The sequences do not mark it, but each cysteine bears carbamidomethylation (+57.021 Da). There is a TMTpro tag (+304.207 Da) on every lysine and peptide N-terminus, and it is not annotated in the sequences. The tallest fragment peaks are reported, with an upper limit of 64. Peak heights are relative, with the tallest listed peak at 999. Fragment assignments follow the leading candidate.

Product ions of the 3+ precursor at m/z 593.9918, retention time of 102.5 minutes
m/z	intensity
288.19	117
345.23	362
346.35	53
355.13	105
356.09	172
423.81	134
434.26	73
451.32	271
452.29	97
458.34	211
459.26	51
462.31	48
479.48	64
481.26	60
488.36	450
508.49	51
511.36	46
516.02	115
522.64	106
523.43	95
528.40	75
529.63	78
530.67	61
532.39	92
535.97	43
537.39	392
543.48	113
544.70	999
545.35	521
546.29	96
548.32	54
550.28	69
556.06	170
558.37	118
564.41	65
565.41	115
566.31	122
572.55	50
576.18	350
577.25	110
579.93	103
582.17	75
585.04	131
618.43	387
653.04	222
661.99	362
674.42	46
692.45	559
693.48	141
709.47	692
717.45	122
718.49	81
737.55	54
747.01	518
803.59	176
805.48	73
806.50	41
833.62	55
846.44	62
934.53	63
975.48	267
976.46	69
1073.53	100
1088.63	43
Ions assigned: 288.19 y2 | 345.23 y3 | 423.81 b4++ | 434.26 b1 | 458.34 y4 | 459.26 y4 isotope | 488.36 b5++ | 528.40 y5-NH3 | 532.39 y9++ | 535.97 b6-H2O++ | 544.70 b6++ | 545.35 y5 | 546.29 y5 isotope | 618.43 b7++ | 653.04 b8-H2O++ | 661.99 b8++ | 692.45 y6 | 693.48 y6 isotope | 709.47 b9-H2O++ | 717.45 b3 | 747.01 b10++ | 803.59 b11++ | 805.48 y7 | 806.50 y7 isotope | 846.44 b4 | 934.53 y8 | 975.48 b5 | 976.46 b5 isotope | 1088.63 b6
Peptide: EPWEELFSIGLR
Match confidence: high
Error: +0.4 ppm; Cleavages seen: 10 of 11; Taxon: Homo sapiens

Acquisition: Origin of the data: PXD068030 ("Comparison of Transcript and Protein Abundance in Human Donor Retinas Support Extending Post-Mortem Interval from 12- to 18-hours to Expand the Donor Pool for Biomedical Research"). The sample was taken from Homo sapiens. The study tested whether extending the post-mortem interval from 12 to 18 hours changes transcript and protein abundance in human donor retinas. Paired eyes from 7 donors were used: the right eye retina was preserved at 12 hours and the left eye at 18 hours. Proteins were measured by TMTpro 16-plex quantitative proteomics, with all samples in one multiplex split into high-pH fractions. Experimental condition: material: retina (macular punch inferior to fovea); mixed in multiplex: post-mortem interval 12 h and 18 h, 7 donors; fraction: high pH fraction 29% acetonitrile. Digestion protease: trypsin. The instrument was Orbitrap Eclipse, and the fragmentation method was CID. Fragment masses are of low resolution, good to about 0.5 m/z.